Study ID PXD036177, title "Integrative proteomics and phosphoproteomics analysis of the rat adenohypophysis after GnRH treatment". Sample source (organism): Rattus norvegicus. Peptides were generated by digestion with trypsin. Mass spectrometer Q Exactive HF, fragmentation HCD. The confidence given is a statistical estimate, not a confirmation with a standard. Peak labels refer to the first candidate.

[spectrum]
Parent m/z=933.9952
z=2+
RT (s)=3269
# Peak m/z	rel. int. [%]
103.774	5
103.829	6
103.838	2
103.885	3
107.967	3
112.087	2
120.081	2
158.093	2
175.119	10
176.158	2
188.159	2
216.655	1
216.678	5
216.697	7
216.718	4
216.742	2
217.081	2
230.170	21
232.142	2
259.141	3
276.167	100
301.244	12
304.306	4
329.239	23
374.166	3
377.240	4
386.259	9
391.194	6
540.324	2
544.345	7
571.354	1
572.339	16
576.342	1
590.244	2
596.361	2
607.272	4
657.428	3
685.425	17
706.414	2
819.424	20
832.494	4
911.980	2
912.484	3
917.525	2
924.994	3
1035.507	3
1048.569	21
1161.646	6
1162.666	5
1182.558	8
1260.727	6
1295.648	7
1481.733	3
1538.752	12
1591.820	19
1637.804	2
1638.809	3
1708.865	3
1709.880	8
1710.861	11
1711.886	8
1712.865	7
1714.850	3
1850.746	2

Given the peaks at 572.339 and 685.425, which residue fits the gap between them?
gap=113.086; residue=leucine or isoleucine (L/I); residue mass=113.084

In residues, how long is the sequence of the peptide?
It has 14 residues.

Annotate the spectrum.
y1 +R: 175.119
y2 +T: 276.167
y3 +D: 391.194
y5 +SE: 607.272
y7 +LV: 819.424
y9 +TD: 1035.507
y10 +F: 1182.558
y11 +I: 1295.648
y12 +W: 1481.733
y13 +G: 1538.752
b1 +(+229.16)-V: 329.239
b2 +G: 386.259
b3 +W: 572.339
b4 +I: 685.425
b5 +F: 832.494
b7 +TD: 1048.569
b8 +L: 1161.646
b9 +V: 1260.727
b12 +SED: 1591.820
y1-NH3: 158.093
y2-NH3: 259.141
y3-NH3: 374.166
y5-NH3: 590.244
a1: 301.244
a3: 544.345
a4: 657.428
precursor-H2O²⁺: 924.994
internal-TD: 217.081
immonium R-NH3: 112.087
immonium F: 120.081
tag ion: 230.170

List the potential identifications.
(+229.16)-VGWIFTDLVSEDTR (0.99)

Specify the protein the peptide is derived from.
Nuclear protein localization protein 4 homolog (Nploc4, Q9ES54), residues 308 to 321.

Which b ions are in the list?
b1, b2, b3, b4, b5, b7, b8, b9 and b12.

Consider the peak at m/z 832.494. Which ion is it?
Identity of m/z 832.494: b5 - the first 5 residues (VGWIF), charge 1+.